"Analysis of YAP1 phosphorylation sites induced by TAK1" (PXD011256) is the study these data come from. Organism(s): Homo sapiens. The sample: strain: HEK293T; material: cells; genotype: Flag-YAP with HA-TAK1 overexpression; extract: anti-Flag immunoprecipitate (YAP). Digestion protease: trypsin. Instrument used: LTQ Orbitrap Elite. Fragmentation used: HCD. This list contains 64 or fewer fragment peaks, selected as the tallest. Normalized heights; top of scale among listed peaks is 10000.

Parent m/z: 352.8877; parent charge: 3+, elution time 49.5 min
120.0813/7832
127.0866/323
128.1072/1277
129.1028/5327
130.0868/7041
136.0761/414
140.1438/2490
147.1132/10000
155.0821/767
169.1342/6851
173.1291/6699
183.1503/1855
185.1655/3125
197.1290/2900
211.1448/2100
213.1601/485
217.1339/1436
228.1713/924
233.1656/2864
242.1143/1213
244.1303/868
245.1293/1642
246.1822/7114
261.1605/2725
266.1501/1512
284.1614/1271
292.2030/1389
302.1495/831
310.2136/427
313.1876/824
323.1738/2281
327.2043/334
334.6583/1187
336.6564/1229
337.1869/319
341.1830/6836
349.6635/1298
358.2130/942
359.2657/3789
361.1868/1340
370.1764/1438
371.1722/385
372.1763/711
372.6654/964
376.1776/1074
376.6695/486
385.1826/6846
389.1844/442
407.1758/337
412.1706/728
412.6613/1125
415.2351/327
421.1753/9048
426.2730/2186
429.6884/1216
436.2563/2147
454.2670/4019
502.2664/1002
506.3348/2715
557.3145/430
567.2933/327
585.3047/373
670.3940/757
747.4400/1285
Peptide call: IPVSGPFLVK (99%)
Modified residues: none; Molecular formula: C52H85N11O12; Monoisotopic mass: 1055.6379 Da; Precursor mass error: +3.2 ppm; Organism: Homo sapiens
Peak assignments:
- y1, 147.1132
- y2, 246.1822
- y3, 359.2657
- y4, 506.3348
- y7, 747.4400
- b2, 211.1448
- b3, 310.2136
- b5, 454.2670
- y1-H2O, 129.1028
- y1-NH3, 130.0868
- y2-H2O, 228.1713
- b3-H2O, 292.2030
- b5-H2O, 436.2563
- a2, 183.1503
- a5, 426.2730
- SGP internal, 242.1143
- VSG internal, 244.1303
- PVS-H2O internal, 266.1501
- PVS internal, 284.1614
- GPF internal, 302.1495
- PVSG internal, 341.1830
- PFL internal, 358.2130
- SGPF internal, 389.1844
- GPFL internal, 415.2351
- PVSGPF internal, 585.3047
- immonium F, 120.0813